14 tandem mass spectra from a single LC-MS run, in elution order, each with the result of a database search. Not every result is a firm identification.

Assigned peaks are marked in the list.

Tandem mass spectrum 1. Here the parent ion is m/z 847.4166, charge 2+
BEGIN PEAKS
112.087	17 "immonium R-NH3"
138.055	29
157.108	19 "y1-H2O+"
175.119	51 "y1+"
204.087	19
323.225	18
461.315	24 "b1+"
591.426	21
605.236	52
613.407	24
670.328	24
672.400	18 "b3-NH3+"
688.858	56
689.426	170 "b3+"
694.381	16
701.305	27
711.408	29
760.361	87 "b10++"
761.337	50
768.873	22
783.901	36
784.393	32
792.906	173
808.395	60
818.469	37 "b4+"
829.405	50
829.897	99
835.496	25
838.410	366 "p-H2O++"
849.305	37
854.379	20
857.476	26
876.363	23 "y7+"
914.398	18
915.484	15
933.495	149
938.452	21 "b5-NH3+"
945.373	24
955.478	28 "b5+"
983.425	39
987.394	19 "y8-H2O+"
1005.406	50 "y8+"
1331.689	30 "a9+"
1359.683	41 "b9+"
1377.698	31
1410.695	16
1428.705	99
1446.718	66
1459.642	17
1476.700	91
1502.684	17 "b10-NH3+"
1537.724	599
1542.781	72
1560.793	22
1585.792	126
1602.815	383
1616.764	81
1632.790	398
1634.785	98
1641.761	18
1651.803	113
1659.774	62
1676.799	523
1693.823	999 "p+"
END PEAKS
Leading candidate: (tmtpro)-RLDEDLAGYC(cam)R with a sodium ion in place of a proton (+21.982 Da) (unlocalised)
Chance of being right: 0.75

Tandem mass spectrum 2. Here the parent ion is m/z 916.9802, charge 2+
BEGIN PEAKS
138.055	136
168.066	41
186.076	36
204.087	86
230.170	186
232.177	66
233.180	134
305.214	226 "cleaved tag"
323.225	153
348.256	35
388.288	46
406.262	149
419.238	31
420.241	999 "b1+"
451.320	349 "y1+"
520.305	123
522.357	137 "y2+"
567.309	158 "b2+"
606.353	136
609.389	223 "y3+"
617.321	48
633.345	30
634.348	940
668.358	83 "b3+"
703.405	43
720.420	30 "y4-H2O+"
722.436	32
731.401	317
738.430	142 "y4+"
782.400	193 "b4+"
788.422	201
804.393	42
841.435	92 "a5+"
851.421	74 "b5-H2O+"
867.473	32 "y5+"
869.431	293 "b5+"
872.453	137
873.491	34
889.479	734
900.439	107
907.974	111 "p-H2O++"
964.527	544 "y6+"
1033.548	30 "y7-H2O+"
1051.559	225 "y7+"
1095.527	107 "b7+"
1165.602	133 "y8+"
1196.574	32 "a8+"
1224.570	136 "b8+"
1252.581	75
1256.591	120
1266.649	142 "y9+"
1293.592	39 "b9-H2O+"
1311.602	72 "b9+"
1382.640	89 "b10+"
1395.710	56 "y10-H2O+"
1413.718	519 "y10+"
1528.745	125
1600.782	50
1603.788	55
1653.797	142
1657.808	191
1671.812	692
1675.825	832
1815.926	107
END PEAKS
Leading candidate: (tmtpro)-N(deam)FTNSPEESAK(tmtpro)
Chance of being right: 0.99
Elemental formula: C67[13C]14H127N15[15N]4O28; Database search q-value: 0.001

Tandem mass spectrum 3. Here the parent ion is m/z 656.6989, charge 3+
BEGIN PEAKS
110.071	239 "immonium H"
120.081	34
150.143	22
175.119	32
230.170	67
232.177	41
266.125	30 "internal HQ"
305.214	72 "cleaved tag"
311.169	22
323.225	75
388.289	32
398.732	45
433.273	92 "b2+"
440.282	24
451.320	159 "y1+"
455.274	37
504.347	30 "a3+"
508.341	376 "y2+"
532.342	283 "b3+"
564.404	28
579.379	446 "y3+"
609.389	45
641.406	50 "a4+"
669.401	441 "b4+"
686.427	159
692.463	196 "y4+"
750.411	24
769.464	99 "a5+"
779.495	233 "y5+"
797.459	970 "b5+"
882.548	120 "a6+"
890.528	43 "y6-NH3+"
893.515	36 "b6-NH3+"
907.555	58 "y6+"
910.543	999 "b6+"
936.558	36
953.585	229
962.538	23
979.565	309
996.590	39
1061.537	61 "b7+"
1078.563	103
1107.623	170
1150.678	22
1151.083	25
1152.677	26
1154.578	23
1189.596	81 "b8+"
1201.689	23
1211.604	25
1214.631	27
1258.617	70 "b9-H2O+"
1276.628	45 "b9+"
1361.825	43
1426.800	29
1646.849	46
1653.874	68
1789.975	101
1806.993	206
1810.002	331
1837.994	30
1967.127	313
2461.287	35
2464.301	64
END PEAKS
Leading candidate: (tmtpro)-GAVHQLC(triox)QSLAGK(tmtpro)
Chance of being right: 0.90
Elemental formula: C71[13C]14H144N20[15N]4O26S; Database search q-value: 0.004

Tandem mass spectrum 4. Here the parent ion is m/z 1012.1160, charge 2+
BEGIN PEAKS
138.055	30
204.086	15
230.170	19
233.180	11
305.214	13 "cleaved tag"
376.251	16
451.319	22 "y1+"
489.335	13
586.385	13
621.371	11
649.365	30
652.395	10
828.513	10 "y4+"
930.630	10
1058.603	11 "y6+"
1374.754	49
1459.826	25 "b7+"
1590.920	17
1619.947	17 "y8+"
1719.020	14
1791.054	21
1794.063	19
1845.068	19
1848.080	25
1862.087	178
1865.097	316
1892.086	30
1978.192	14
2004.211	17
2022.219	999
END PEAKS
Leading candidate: (tmtpro)-VK(tmtpro)ETELELK(tmtpro) plus a sodium ion in place of a proton (+21.982 Da), site not determined
Chance of being right: 0.40

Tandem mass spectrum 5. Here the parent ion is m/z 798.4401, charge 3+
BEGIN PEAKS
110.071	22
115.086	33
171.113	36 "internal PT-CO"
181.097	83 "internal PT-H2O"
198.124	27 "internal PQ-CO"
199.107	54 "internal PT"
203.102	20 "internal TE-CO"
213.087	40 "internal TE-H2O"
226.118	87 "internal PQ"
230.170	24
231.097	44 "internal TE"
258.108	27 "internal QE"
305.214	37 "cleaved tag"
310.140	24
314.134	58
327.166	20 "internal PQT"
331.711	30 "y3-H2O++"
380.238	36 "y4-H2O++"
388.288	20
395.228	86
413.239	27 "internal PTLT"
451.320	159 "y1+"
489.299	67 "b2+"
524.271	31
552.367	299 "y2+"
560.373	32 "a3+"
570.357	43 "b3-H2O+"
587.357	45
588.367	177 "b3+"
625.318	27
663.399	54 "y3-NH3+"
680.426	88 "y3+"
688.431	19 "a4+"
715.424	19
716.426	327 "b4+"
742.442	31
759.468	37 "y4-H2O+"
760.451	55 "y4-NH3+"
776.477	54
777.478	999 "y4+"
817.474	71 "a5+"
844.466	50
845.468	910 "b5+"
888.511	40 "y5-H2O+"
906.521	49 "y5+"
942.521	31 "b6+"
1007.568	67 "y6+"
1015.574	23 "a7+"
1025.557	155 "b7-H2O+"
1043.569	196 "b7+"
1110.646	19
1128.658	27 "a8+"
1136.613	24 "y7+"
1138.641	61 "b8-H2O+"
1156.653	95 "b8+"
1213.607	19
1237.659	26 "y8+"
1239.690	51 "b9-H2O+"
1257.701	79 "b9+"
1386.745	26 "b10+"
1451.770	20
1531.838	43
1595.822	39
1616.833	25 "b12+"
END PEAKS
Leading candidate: (tmtpro)-PSVQEPTLTETEPQTK(tmtpro)
Chance of being right: 0.99
Elemental formula: C92[13C]14H175N21[15N]4O36; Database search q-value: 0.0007

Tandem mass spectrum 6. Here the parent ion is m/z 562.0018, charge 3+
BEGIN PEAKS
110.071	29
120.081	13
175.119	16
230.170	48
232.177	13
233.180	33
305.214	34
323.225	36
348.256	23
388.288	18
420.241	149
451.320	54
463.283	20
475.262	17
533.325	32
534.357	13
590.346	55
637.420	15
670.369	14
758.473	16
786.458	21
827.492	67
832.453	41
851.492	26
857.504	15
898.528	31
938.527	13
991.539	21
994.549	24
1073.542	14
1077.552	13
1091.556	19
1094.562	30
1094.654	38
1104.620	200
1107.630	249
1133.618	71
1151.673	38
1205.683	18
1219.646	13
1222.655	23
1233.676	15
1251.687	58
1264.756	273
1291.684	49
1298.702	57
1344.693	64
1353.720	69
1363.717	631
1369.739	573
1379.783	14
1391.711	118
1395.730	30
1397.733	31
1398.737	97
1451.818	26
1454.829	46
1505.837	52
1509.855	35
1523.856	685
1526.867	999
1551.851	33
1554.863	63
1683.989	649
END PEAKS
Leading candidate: unidentified

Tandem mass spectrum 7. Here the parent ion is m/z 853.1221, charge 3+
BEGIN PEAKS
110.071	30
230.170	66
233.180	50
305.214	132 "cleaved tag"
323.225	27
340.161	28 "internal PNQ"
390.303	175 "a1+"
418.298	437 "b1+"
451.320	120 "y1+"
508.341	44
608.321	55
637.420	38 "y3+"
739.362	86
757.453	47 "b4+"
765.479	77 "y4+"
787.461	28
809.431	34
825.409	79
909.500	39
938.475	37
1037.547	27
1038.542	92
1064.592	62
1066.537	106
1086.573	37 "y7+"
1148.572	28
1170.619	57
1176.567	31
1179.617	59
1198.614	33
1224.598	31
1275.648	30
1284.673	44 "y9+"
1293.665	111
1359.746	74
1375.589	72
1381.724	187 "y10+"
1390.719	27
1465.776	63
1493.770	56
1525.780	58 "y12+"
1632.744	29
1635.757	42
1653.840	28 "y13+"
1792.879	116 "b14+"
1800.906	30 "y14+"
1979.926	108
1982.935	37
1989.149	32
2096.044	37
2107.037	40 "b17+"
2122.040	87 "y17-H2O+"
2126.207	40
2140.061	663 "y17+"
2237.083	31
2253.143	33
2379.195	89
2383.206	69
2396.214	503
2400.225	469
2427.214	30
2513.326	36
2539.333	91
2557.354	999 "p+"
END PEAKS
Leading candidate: (tmtpro)-IPNQFQGSPPTPSDQSVK(tmtpro) with a sodium ion in place of a proton (+21.982 Da) (unlocalised)
Chance of being right: 0.90

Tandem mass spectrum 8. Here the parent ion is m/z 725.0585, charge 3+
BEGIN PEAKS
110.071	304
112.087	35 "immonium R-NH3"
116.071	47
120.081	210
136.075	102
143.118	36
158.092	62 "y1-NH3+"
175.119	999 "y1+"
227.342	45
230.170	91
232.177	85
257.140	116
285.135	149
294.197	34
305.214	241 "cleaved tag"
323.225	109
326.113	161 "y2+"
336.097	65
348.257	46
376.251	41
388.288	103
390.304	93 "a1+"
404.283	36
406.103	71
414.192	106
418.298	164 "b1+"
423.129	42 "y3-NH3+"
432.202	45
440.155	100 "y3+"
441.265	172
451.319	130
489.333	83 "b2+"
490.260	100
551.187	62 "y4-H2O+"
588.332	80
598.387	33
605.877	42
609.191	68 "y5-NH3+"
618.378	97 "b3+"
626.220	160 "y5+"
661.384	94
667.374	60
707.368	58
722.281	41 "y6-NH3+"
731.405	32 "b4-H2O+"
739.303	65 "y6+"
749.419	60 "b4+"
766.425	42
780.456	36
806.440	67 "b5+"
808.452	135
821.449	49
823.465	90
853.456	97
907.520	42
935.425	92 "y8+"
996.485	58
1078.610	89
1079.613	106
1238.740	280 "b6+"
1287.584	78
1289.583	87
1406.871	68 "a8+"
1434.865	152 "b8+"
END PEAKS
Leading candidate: (tmtpro)-IAEMGK(tmtpro)PVLGENC(triox)R
Chance of being right: 0.90
Elemental formula: C79[13C]14H159N21[15N]4O29S2; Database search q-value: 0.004

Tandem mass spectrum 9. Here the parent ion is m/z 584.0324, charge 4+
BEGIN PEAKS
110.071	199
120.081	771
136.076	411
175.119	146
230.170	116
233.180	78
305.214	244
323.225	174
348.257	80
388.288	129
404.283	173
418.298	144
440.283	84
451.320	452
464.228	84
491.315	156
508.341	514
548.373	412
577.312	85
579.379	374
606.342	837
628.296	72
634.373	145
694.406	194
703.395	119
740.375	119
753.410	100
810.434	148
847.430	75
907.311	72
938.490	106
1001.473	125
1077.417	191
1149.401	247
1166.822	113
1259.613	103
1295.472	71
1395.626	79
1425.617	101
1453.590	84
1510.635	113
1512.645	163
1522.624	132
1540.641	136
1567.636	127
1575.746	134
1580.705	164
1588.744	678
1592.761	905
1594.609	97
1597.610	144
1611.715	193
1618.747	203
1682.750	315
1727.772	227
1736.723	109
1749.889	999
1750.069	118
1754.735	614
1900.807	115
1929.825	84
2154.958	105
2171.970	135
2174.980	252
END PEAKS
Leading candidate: unknown

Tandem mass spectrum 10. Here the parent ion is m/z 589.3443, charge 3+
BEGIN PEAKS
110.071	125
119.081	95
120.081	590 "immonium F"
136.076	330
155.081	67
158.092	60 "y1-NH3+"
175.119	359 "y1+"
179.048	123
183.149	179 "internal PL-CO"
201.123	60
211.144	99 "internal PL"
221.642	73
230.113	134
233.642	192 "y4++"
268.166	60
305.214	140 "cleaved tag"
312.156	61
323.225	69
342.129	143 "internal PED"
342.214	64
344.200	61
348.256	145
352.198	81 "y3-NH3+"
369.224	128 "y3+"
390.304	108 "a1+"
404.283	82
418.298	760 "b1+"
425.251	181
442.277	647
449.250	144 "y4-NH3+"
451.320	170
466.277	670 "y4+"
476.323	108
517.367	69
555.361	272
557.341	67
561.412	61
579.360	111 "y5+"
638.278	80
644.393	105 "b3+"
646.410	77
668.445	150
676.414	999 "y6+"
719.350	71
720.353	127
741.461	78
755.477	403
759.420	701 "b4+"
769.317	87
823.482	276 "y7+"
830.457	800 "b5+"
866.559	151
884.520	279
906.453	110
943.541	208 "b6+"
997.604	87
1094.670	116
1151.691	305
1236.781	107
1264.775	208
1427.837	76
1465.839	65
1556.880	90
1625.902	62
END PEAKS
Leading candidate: (tmtpro)-LPEDAIFPLPPPR
Chance of being right: 0.99
Elemental formula: C78[13C]7H133N17[15N]2O21; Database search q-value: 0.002

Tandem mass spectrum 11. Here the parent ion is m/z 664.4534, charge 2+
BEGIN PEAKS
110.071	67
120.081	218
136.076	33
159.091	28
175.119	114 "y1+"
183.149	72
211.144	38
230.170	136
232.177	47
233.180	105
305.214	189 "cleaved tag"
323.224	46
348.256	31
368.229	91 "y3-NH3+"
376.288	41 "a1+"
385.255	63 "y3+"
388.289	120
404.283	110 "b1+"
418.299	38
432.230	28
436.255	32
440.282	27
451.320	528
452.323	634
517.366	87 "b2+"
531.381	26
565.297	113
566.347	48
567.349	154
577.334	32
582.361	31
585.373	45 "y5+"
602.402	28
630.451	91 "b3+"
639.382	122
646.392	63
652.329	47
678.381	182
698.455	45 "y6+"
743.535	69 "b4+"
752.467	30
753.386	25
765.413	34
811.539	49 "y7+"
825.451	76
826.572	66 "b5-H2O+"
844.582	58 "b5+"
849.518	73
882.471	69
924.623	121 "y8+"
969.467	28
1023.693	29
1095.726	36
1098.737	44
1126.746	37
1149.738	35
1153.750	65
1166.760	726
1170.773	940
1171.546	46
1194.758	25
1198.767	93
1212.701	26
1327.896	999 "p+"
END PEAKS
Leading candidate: (tmtpro)-VLILTVPLR
Chance of being right: 0.90
Elemental formula: C57[13C]7H115N13[15N]2O14; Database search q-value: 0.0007

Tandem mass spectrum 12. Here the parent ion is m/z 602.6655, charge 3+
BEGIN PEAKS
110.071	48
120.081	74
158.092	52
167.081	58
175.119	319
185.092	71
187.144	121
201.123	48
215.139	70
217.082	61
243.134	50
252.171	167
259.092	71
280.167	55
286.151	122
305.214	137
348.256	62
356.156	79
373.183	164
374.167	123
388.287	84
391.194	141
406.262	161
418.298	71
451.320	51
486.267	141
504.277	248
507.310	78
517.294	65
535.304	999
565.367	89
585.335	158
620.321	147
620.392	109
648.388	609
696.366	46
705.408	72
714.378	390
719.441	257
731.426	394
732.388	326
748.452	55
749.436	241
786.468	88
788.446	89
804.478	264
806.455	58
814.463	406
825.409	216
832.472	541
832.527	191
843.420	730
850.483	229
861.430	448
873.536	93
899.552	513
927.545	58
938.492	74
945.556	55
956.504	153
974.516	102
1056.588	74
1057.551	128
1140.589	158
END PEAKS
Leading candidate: not identified

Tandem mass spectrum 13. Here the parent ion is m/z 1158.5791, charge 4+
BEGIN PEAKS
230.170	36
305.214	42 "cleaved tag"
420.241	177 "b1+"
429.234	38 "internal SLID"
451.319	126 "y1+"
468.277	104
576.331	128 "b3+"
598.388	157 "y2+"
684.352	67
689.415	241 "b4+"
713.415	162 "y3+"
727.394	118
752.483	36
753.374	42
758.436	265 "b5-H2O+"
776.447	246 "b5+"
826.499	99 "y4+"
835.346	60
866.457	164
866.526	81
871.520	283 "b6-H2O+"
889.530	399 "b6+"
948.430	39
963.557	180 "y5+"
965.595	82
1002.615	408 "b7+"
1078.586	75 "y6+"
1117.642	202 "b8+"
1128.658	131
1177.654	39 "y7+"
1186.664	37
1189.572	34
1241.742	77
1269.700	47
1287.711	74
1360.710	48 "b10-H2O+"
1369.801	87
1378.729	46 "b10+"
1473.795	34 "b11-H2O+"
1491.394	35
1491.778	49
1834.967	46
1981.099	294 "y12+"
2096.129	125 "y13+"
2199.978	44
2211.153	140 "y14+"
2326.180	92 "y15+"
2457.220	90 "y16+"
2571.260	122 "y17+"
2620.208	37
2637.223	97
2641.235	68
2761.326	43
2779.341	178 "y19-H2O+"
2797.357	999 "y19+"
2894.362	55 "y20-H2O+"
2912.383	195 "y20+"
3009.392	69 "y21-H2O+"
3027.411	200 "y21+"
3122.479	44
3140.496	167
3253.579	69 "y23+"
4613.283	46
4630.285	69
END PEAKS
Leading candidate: (tmtpro)-N(deam)GVISLIDC(cam)TLLDDPENMDDDGK(tmtpro)GQEVDHLDFK(tmtpro)
Chance of being right: 0.99
Elemental formula: C180[13C]21H319N43[15N]6O70S2; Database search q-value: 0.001

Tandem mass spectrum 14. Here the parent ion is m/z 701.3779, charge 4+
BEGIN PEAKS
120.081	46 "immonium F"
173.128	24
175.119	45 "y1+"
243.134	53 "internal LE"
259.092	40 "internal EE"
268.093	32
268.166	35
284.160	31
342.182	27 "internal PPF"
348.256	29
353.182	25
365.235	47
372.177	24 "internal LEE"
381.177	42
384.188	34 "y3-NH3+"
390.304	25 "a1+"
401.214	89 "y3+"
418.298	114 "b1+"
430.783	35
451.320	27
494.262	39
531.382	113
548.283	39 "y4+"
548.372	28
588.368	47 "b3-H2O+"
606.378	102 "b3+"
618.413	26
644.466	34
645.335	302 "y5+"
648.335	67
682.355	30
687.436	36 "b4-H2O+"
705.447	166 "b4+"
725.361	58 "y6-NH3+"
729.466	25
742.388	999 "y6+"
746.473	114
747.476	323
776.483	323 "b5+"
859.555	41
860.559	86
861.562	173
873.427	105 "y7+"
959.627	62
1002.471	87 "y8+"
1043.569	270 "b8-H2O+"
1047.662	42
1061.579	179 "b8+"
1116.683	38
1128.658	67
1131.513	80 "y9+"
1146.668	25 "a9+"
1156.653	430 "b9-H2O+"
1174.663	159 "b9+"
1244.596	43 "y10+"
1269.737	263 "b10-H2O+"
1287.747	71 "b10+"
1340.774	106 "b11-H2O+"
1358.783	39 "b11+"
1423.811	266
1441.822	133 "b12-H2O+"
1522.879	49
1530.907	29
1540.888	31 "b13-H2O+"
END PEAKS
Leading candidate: (tmtpro)-LSTVAST(-h2o)DILATVLEEMPPFPER
Chance of being right: 0.40
Close rivals: (tmtpro)-LSTVAS(-h2o)TDILATVLEEMPPFPER (0.25); (tmtpro)-LSTVASTD(-h2o)ILATVLEEMPPFPER (0.20)
The doubt is over which residue is modified.

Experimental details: Organism: Rattus norvegicus. The sample: material: hippocampus; time: aged (70 weeks old at start); tmt mix: ethanol gavage and water gavage rats; fraction: 17. Peptides were produced with trypsin as the protease. Analysis was carried out on Q Exactive HF.